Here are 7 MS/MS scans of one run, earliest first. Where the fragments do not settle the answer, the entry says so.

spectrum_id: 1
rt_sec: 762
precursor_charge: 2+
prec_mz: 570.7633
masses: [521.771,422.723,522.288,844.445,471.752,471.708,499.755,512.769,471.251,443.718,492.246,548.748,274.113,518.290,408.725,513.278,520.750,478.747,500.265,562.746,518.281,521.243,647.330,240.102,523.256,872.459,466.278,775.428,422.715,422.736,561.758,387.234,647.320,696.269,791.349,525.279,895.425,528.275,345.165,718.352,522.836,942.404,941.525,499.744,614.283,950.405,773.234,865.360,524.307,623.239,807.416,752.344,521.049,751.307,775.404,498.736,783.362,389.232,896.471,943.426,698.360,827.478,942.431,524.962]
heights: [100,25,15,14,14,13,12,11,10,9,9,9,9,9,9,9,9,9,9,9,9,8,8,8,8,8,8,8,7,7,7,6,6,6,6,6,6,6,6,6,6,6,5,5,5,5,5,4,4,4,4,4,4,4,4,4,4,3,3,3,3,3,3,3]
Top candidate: TPS[Phospho]KEEIEK
Estimated confidence: very strong
Calculated mass: 1139.5111 Da
Error: +0.8 ppm
Matched intensity: 39%
Precursor neutral mass: 1139.512 Da
Marked peaks: 521.771 (prec-H3PO4²⁺); 422.723 (y7-H3PO4²⁺); 844.445 (y7-H3PO4); 471.708 (y7²⁺); 471.251 (y8-H3PO4²⁺); 500.265 (y4-H2O); 518.281 (y4); 775.428 (y6); 561.758 (prec-H2O²⁺); 647.320 (y5); 865.360 (b7); 623.239 (b5); 389.232 (y3); 942.431 (y7)

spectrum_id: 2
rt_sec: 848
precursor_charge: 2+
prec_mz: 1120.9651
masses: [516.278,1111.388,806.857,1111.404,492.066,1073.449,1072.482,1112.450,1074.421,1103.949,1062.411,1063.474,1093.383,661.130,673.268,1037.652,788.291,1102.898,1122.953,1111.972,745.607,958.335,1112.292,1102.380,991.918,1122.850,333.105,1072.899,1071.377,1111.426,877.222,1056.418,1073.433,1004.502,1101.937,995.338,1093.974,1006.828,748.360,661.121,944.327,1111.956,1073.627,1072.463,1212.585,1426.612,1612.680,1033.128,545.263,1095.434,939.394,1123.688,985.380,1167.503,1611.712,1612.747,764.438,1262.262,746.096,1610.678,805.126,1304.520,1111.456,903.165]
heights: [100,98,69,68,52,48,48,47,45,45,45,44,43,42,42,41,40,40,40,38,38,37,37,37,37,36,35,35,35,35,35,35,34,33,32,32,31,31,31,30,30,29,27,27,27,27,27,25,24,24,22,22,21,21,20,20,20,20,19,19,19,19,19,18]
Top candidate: EEEDQPSTSATQSS[Phospho]PAPGQSK
Estimated confidence: weak
Lower-ranked matches: EEEDQPSTSATQS[Phospho]SPAPGQSK (very weak)
Precursor neutral mass: 2239.916 Da
Marked peaks, taking the likeliest candidate: 516.278 (y5); 1112.450 (prec-NH3²⁺); 1074.421 (b10); 991.918 (y19²⁺); 1056.418 (b10-H2O); 1111.956 (prec-H2O²⁺); 1426.612 (y14); 985.380 (b9-H2O); 1167.503 (y11)

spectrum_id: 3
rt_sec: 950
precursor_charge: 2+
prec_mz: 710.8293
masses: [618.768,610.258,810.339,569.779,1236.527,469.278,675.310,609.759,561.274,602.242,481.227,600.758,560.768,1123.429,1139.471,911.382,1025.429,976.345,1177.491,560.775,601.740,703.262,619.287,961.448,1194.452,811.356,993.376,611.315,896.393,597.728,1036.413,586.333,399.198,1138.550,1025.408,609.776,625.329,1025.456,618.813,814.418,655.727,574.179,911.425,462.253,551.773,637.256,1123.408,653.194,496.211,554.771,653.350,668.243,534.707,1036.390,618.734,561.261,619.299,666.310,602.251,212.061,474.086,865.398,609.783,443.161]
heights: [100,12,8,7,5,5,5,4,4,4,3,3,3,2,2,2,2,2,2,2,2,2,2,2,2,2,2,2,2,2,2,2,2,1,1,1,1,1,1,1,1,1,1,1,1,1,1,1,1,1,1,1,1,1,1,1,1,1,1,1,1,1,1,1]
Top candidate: ALPNNTSSS[Phospho]PQPK
Estimated confidence: moderate
Lower-ranked matches: ALPNNTSS[Phospho]SPQPK (very weak); ALPNNTS[Phospho]SSPQPK (very weak)
Precursor neutral mass: 1419.644 Da
Marked peaks, taking the likeliest candidate: 618.768 (y11²⁺); 610.258 (y11-NH3²⁺); 810.339 (y7); 569.779 (y11-H3PO4²⁺); 1236.527 (y11); 469.278 (y4); 675.310 (y12²⁺); 609.759 (y11-H2O²⁺); 1139.471 (y10); 911.382 (y8); 1025.429 (y9); 1177.491 (b11); 611.315 (b6); 1138.550 (y11-H3PO4); 625.329 (y6-H3PO4); 666.310 (y12-H2O²⁺)

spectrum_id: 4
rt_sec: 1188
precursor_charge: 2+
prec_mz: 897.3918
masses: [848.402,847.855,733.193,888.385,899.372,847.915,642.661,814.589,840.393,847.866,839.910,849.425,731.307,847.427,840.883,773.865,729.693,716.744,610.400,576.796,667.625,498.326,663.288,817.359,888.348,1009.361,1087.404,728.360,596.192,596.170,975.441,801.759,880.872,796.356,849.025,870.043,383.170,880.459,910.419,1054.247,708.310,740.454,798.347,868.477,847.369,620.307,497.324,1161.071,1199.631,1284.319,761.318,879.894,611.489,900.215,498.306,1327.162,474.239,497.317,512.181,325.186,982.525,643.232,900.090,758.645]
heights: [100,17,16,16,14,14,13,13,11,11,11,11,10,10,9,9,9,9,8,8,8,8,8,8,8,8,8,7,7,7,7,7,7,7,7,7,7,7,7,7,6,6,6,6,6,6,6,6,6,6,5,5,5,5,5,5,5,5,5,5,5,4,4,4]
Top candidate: NQAS[Phospho]DSENEELPKPR
Estimated confidence: moderate
Lower-ranked matches: NQASDS[Phospho]ENEELPKPR (very weak)
Precursor neutral mass: 1792.769 Da
Marked peaks, taking the likeliest candidate: 848.402 (prec-H3PO4²⁺); 888.385 (prec-H2O²⁺); 610.400 (y5); 596.170 (b5); 383.170 (b4-H3PO4); 868.477 (y7); 497.317 (y4); 982.525 (y8)

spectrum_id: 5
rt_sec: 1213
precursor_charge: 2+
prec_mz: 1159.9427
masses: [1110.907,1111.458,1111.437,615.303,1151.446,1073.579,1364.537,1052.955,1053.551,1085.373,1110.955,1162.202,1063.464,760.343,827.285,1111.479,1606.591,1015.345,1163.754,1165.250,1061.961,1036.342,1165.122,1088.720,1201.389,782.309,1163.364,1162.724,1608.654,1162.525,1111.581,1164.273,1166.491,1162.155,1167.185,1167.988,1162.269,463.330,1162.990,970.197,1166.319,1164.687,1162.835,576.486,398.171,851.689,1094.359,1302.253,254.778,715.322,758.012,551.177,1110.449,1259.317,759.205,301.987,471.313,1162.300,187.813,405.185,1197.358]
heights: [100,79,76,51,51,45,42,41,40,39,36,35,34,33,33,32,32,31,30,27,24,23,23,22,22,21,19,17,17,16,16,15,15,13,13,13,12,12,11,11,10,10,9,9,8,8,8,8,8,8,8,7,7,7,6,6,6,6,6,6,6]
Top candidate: TEARS[Phospho]SDEENGPPSS[Phospho]PDLDR
Estimated confidence: weak
Lower-ranked matches: TEARSS[Phospho]DEENGPPSS[Phospho]PDLDR (very weak); T[Phospho]EARSSDEENGPPSS[Phospho]PDLDR (very weak)
Precursor neutral mass: 2317.871 Da
Marked peaks, taking the likeliest candidate: 1111.458 (prec-H3PO4²⁺ iso1); 615.303 (y5); 1151.446 (prec-NH3²⁺); 1085.373 (b9); 1110.955 (prec-H3PO4²⁺); 1063.464 (y9); 827.285 (b7); 1606.591 (b15-H3PO4); 782.309 (y6)

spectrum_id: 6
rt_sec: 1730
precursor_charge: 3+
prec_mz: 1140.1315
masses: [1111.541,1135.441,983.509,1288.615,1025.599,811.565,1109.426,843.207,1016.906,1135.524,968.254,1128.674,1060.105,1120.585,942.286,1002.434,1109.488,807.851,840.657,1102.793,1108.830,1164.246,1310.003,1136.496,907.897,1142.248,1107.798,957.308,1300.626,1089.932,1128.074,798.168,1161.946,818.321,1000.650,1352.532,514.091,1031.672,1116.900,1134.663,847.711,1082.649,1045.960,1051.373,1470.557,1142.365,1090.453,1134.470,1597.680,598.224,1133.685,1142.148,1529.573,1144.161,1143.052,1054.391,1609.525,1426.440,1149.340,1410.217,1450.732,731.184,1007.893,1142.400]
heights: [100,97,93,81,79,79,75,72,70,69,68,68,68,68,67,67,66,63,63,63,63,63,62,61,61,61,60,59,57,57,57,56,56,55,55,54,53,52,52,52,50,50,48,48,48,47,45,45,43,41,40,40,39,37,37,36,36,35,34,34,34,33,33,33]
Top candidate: ESES[Phospho]ALMEDRDESEVSDEGGSPISSEGQEPR
Estimated confidence: very weak
Lower-ranked matches: ES[Phospho]ESALMEDRDESEVSDEGGSPISSEGQEPR (very weak); ESESALMEDRDES[Phospho]EVSDEGGSPISSEGQEPR (very weak); ESESALMEDRDESEVSDEGGSPISS[Phospho]EGQEPR (very weak)
Precursor neutral mass: 3417.373 Da
Marked peaks, taking the likeliest candidate: 807.851 (y16-NH3²⁺); 957.308 (b8); 1300.626 (y13); 1352.532 (b25²⁺); 1116.900 (b20²⁺); 1051.373 (b18-NH3²⁺); 1134.470 (prec-NH3³⁺)

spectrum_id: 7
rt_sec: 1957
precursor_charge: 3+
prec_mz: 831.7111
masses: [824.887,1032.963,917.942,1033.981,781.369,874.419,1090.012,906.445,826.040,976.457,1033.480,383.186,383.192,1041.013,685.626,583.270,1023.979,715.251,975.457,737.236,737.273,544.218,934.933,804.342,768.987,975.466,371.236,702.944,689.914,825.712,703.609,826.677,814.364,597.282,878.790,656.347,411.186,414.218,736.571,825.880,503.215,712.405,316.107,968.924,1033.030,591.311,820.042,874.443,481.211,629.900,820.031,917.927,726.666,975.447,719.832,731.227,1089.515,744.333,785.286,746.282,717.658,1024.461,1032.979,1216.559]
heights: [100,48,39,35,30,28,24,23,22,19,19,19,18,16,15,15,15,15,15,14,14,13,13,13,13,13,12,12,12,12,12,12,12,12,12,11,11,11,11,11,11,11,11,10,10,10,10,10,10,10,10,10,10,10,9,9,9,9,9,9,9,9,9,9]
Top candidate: EDALDDSVSSSSVHASPLASS[Phospho]PVR
Estimated confidence: weak
Lower-ranked matches: EDALDDSVSSSSVHASPLAS[Phospho]SPVR (very weak)
Precursor neutral mass: 2492.111 Da
Marked peaks, taking the likeliest candidate: 824.887 (y16²⁺); 1032.963 (y20²⁺); 917.942 (y18²⁺); 781.369 (y15²⁺); 874.419 (y17²⁺); 1090.012 (y21²⁺ iso1); 906.445 (y8); 826.040 (prec-NH3³⁺); 976.457 (y9-NH3); 544.218 (b5); 934.933 (b19²⁺); 975.466 (y9-H2O); 371.236 (y3); 825.712 (prec-H2O³⁺); 411.186 (b4-H2O); 975.447 (y19²⁺); 1089.515 (y21²⁺); 746.282 (b7); 1024.461 (y20-NH3²⁺)

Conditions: Organism(s): Homo sapiens. Proteolytic enzyme: trypsin.